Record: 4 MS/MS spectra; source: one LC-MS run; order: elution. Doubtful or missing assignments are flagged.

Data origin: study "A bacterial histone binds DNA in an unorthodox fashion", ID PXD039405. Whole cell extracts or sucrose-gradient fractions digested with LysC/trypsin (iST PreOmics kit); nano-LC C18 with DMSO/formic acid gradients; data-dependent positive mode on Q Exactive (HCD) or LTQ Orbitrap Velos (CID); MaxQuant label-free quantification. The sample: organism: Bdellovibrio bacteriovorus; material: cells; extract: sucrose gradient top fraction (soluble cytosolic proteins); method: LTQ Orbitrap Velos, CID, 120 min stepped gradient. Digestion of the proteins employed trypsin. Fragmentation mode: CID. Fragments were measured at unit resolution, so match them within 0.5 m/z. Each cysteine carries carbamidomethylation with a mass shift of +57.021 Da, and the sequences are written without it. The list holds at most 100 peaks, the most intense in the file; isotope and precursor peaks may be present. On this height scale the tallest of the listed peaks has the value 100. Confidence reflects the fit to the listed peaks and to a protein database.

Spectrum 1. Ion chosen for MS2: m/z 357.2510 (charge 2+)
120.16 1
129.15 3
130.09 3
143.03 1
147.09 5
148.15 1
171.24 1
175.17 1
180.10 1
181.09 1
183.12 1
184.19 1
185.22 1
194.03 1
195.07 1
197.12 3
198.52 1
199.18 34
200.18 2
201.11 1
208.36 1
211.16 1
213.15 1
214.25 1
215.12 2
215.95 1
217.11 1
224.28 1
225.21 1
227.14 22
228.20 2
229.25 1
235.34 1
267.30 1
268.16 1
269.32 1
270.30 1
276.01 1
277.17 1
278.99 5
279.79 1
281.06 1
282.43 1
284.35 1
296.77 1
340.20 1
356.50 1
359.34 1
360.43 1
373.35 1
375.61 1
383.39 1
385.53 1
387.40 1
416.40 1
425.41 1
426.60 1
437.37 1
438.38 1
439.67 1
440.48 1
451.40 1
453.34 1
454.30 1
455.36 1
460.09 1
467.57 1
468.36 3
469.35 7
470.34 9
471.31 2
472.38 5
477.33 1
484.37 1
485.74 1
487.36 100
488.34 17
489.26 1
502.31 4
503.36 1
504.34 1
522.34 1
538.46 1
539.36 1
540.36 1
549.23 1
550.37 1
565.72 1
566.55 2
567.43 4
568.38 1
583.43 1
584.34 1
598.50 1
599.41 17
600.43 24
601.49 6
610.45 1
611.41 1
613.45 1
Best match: LIGGLIK
Match probability: 0.85
Error: +3.8 ppm; Precursor neutral mass: 712.487 Da; Residues whose order the peaks leave open: G3-I6
Fragment assignments: y1-H2O 129.15 | y1 147.09 | a2 199.18 | b2 227.14 | y5-H2O 469.35 | y5-NH3 470.34 | y5-NH3 isotope 471.31 | y5 487.36 | y5 isotope 488.34 | b6 567.43 | b6 isotope 568.38 | y6 600.43 | y6 isotope 601.49

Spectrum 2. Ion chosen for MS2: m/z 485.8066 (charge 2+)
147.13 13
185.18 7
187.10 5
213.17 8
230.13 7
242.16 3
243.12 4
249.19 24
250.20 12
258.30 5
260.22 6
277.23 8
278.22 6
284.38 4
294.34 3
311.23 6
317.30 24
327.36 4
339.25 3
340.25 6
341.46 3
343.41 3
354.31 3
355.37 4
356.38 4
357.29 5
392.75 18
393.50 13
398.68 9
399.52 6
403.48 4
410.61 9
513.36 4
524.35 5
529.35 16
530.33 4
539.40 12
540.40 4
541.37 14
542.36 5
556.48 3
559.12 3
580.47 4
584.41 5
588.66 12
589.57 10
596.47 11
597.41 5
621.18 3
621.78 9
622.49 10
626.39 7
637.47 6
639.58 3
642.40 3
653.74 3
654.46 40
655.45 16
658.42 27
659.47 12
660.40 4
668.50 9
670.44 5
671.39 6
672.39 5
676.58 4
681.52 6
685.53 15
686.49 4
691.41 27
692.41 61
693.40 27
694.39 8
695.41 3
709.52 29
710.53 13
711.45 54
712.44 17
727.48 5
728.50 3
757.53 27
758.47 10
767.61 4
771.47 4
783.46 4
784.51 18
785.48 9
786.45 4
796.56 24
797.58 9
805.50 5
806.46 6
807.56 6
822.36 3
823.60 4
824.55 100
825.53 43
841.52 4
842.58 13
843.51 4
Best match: DAVRVLGLK
Match probability: 0.90
Error: +1.6 ppm; Taxon: Bdellovibrio bacteriovorus; Precursor neutral mass: 969.599 Da; Residues whose order the peaks leave open: D1-A2
Fragment assignments: y1 147.13 | b2 187.10 | y2 260.22 | y3 317.30 | b5-NH3 524.35 | y5 529.35 | y5 isotope 530.33 | b5 541.37 | b5 isotope 542.36 | b6-NH3 637.47 | b6 654.46 | b6 isotope 655.45 | y6-NH3 668.50 | y6 685.53 | y6 isotope 686.49 | b7 711.45 | b7 isotope 712.44 | y7 784.51 | y7 isotope 785.48 | a8 796.56 | b8 824.55 | b8 isotope 825.53

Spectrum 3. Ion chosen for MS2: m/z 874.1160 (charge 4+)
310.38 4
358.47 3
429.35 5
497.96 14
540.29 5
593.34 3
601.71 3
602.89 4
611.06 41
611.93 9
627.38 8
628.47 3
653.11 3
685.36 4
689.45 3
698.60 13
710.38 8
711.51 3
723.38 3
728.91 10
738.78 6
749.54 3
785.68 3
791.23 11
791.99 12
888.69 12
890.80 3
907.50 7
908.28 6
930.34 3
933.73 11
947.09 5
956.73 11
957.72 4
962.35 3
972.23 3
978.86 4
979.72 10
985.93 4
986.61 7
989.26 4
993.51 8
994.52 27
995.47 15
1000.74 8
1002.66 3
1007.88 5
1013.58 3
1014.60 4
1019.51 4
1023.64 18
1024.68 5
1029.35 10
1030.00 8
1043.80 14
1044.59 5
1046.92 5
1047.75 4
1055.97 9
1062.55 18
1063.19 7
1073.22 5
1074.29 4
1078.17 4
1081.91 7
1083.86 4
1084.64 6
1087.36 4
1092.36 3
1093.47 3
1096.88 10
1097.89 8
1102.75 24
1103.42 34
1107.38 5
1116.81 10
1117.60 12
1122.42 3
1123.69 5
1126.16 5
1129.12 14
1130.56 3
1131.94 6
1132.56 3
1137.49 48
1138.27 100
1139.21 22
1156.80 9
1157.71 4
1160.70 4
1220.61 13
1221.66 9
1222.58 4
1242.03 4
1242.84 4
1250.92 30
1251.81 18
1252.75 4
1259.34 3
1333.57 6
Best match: TSGYSLDEIQNHHHSMFCEPEYGM(+15.99)STEYK
Match probability: 0.80
Precursor neutral mass: 3492.435 Da
Fragment assignments: y8++ 497.96 | y4 540.29 | y10++ 611.06 | y5 627.38 | y5 isotope 628.47 | b20+++ 791.23 | b22+++ 888.69 | y8 994.52 | y8 isotope 995.47 | y25+++ 1029.35 | y27+++ 1102.75 | b28+++ 1116.81 | b19++ 1137.49 | y10 1220.61 | y10 isotope 1221.66 | b21++ 1250.92

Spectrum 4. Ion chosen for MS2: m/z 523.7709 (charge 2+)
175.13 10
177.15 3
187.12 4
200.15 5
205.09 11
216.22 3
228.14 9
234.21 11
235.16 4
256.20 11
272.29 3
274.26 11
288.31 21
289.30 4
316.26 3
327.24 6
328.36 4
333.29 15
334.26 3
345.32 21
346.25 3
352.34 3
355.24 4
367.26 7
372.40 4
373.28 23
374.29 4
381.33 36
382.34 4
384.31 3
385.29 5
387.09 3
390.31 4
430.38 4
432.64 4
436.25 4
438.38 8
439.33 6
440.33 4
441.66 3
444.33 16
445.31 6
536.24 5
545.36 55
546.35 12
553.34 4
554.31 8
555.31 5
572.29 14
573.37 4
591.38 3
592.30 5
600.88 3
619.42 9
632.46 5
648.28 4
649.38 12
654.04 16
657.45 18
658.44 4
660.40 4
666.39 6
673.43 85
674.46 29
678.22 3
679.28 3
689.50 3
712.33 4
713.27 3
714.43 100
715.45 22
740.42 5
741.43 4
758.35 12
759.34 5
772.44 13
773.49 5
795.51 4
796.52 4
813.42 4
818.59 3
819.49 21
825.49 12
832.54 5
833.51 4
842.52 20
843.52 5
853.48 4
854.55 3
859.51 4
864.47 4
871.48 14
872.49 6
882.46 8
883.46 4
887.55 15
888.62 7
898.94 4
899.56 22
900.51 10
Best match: no reliable match
Precursor neutral mass: 1045.527 Da